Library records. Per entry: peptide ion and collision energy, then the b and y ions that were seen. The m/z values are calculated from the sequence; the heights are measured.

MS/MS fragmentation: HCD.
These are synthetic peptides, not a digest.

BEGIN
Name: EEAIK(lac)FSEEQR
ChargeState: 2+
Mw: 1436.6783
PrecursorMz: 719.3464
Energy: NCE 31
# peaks
175.119  100 [y1+]
259.092  20 [b2+]
303.178  8 [y2+]
330.130  32 [b3+]
432.220  9 [y3+]
498.243  9 [y7++]
561.263  18 [y4+]
568.261  4 [b9++]
632.291  2 [b10++]
643.330  6 [b5+]
648.295  24 [y5+]
795.363  43 [y6+]
877.430  21 [b7+]
995.479  42 [y7+]
1006.473  5 [b8+]
1108.563  6 [y8+]
1179.600  8 [y9+]
END

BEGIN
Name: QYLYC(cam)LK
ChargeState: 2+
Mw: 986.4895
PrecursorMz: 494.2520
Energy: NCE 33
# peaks
147.113  48 [y1+]
260.197  44 [y2+]
292.129  6 [b2+]
348.691  4 [y5++]
405.213  4 [b3+]
420.228  69 [y3+]
583.291  100 [y4+]
696.375  50 [y5+]
841.391  3 [b6+]
859.438  6 [y6+]
END

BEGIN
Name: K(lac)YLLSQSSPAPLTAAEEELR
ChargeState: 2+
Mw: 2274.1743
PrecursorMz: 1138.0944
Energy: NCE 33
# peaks
175.119  20 [y1+]
288.203  19 [y2+]
364.187  73 [b2+]
417.246  9 [y3+]
477.271  100 [b3+]
546.288  18 [y4+]
590.355  10 [b4+]
675.331  11 [y5+]
677.387  6 [b5+]
746.368  6 [y6+]
817.405  13 [y7+]
918.453  17 [y8+]
1128.589  40 [y10+]
1199.627  7 [y11+]
1296.679  80 [y12+]
1383.711  25 [y13+]
1470.743  32 [y14+]
1598.802  11 [y15+]
1685.834  25 [y16+]
END

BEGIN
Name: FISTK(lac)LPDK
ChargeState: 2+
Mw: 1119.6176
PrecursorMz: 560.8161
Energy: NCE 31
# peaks
147.113  21 [y1+]
236.642  1 [y4++]
261.160  29 [b2+]
262.140  16 [y2+]
348.192  8 [b3+]
359.193  69 [y3+]
430.740  1 [y7++]
449.239  3 [b4+]
472.277  20 [y4+]
649.356  1 [b5+]
672.393  11 [y5+]
773.440  13 [y6+]
859.492  1 [b7+]
860.472  100 [y7+]
973.556  7 [y8+]
END

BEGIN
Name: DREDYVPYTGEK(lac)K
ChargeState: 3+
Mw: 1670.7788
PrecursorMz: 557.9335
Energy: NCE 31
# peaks
147.113  4 [y1+]
267.150  1 [y4++]
272.135  3 [b2+]
317.674  1 [y5++]
340.138  4 [b5++]
347.229  22 [y2+]
389.672  1 [b6++]
399.206  1 [y6++]
401.178  5 [b3+]
438.198  1 [b7++]
447.732  41 [y7++]
476.271  3 [y3+]
497.266  1 [y8++]
516.205  40 [b4+]
533.293  23 [y4+]
570.254  3 [b9++]
634.341  47 [y5+]
679.268  100 [b5+]
778.337  66 [b6+]
797.404  16 [y6+]
894.457  41 [y7+]
1038.453  2 [b8+]
END

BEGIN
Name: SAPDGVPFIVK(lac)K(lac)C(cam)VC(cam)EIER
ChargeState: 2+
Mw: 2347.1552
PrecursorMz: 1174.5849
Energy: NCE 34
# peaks
175.119  100 [y1+]
304.162  26 [y2+]
417.246  36 [y3+]
428.178  22 [b5+]
527.246  21 [b6+]
END

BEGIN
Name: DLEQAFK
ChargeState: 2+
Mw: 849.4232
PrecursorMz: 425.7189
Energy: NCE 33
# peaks
147.113  65 [y1+]
229.118  38 [b2+]
294.181  64 [y2+]
365.218  40 [y3+]
493.277  21 [y4+]
622.320  100 [y5+]
END

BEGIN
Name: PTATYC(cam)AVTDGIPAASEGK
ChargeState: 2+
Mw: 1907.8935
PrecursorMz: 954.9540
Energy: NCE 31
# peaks
147.113  31 [y1+]
199.108  21 [b2+]
204.134  20 [y2+]
270.145  16 [b3+]
371.193  15 [b4+]
415.224  2 [y9++]
420.209  15 [y4+]
491.246  24 [y5+]
523.262  2 [y11++]
534.256  4 [b5+]
562.283  4 [y6+]
572.796  3 [y12++]
608.314  5 [y13++]
659.336  100 [y7+]
688.330  4 [y14++]
694.286  2 [b6+]
765.324  6 [b7+]
772.420  3 [y8+]
820.385  4 [y16++]
829.441  12 [y9+]
906.428  1 [y18++]
944.468  9 [y10+]
965.440  2 [b9+]
1045.516  12 [y11+]
1080.467  8 [b10+]
1137.488  1 [b11+]
1144.584  15 [y12+]
1375.652  5 [y14+]
1538.716  4 [y15+]
END

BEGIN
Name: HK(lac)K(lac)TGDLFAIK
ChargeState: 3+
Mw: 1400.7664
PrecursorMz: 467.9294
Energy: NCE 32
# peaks
147.113  100 [y1+]
166.121  1 [y3++]
239.655  11 [y4++]
260.197  52 [y2+]
269.653  32 [b3++]
296.197  12 [y5++]
320.177  30 [b4++]
331.234  50 [y3+]
338.182  51 [b2+]
348.687  18 [b5++]
382.221  9 [y7++]
406.201  18 [b6++]
462.743  2 [b7++]
478.302  87 [y4+]
536.277  9 [b8++]
538.298  20 [b3+]
571.796  2 [b9++]
591.386  52 [y5+]
628.338  37 [b10++]
632.861  2 [y10++]
639.346  38 [b4+]
696.367  13 [b5+]
706.413  44 [y6+]
763.435  59 [y7+]
811.394  57 [b6+]
864.483  24 [y8+]
924.479  19 [b7+]
1142.584  3 [b9+]
END

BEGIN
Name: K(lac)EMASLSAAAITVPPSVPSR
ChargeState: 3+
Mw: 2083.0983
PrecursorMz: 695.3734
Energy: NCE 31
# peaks
175.119  24 [y1+]
321.682  5 [y6++]
330.166  11 [b2+]
359.204  4 [y3+]
370.208  16 [y7++]
410.199  1 [b7++]
445.718  10 [b8++]
461.206  6 [b3+]
470.267  2 [y9++]
481.237  26 [b9++]
516.755  2 [b10++]
545.304  5 [y5+]
562.327  1 [y11++]
619.276  6 [b5+]
633.364  1 [y13++]
642.357  13 [y6+]
732.360  10 [b6+]
739.410  100 [y7+]
812.457  2 [y17++]
813.924  1 [b16++]
819.392  5 [b7+]
838.478  7 [y8+]
890.429  6 [b8+]
939.526  16 [y9+]
942.498  3 [y19++]
961.466  23 [b9+]
1032.503  6 [b10+]
1052.610  4 [y10+]
1123.647  1 [y11+]
END

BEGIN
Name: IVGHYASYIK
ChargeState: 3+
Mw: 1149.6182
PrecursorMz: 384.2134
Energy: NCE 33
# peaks
147.113  100 [y1+]
260.197  30 [y2+]
423.260  9 [y3+]
441.229  34 [y7++]
469.740  11 [y8++]
510.292  19 [y4+]
519.274  9 [y9++]
570.303  7 [b5+]
581.329  26 [y5+]
744.393  60 [y6+]
938.473  8 [y8+]
END

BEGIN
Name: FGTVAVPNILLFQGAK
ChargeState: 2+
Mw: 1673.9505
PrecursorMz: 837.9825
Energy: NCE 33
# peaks
147.113  5 [y1+]
205.097  8 [b2+]
218.150  2 [y2+]
275.171  6 [y3+]
306.145  16 [b3+]
403.230  12 [y4+]
405.213  3 [b4+]
476.250  13 [b5+]
502.300  2 [y9++]
550.298  26 [y5+]
550.827  4 [y10++]
575.319  2 [b6+]
663.382  15 [y6+]
776.466  12 [y7+]
889.551  4 [y8+]
1003.594  4 [y9+]
1100.646  100 [y10+]
1199.715  14 [y11+]
1270.752  13 [y12+]
1272.735  3 [b12+]
1369.820  1 [y13+]
END

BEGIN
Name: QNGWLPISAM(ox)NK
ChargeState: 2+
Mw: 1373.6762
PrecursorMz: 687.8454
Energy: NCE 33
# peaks
147.113  58 [y1+]
243.109  48 [b2+]
261.156  28 [y2+]
300.130  40 [b3+]
408.191  30 [y3+]
479.228  23 [y4+]
486.210  22 [b4+]
566.260  59 [y5+]
599.294  12 [b5+]
679.344  28 [y6+]
776.397  100 [y7+]
809.430  8 [b7+]
889.481  29 [y8+]
1228.578  6 [b11+]
END